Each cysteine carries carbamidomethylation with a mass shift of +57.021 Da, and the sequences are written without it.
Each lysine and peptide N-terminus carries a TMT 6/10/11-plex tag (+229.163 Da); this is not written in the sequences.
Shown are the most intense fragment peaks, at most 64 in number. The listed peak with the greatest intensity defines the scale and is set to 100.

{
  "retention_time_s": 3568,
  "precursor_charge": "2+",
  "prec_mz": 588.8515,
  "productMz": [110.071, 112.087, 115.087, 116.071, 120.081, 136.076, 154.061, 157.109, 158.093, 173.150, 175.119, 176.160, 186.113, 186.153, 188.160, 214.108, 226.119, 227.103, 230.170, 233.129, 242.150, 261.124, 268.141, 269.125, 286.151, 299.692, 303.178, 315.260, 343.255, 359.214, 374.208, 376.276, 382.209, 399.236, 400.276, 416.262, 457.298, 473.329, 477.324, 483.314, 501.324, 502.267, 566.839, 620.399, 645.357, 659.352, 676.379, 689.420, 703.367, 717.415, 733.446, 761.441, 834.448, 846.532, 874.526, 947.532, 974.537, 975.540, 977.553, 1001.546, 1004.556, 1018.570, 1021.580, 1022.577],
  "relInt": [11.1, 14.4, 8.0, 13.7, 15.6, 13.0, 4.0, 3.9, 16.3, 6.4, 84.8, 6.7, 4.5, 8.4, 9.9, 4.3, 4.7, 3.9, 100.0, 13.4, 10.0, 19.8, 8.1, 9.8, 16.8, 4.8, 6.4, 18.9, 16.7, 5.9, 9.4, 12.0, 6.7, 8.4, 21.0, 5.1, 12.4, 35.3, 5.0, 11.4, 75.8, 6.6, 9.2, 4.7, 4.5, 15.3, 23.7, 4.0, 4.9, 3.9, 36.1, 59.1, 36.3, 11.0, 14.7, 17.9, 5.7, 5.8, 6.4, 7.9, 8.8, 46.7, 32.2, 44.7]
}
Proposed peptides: {"LGTPYLQR": "confident, 99%"}
Cleavages seen: 6 of 7 | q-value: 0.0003 | Precursor neutral mass: 1175.688 Da
Assignments: 175.119 -> y_1, 303.178 -> y_2, 416.262 -> y_3, 676.379 -> y_5, 834.448 -> y_7, 343.255 -> b_1, 400.276 -> b_2, 501.324 -> b_3, 761.441 -> b_5, 874.526 -> b_6, 157.109 -> y_1-18, 158.093 -> y_1-17, 286.151 -> y_2-17, 399.236 -> y_3-17, 659.352 -> y_5-17, 483.314 -> b_3-18, 315.260 -> a_1, 473.329 -> a_3, 733.446 -> a_5, 846.532 -> a_6, 233.129 -> internal PY-28, 242.150 -> internal LQ, 261.124 -> internal PY, 374.208 -> internal PYL, 502.267 -> internal PYLQ, 112.087 -> immonium R-17, 136.076 -> immonium Y, 230.170 -> cleaved tag

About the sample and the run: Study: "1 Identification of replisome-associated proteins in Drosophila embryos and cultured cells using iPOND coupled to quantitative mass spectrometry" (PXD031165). This sample is of Drosophila melanogaster origin. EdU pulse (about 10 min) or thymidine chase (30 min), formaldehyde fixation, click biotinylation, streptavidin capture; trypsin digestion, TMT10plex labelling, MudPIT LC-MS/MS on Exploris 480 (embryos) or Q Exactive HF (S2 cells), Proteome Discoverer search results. Sample conditions: extract: iPOND streptavidin pull-down of EdU-labelled nascent chromatin; multiplexed conditions: EdU pulse and thymidine chase replicates. The peptides come from proteins digested with trypsin. Fragmentation | HCD.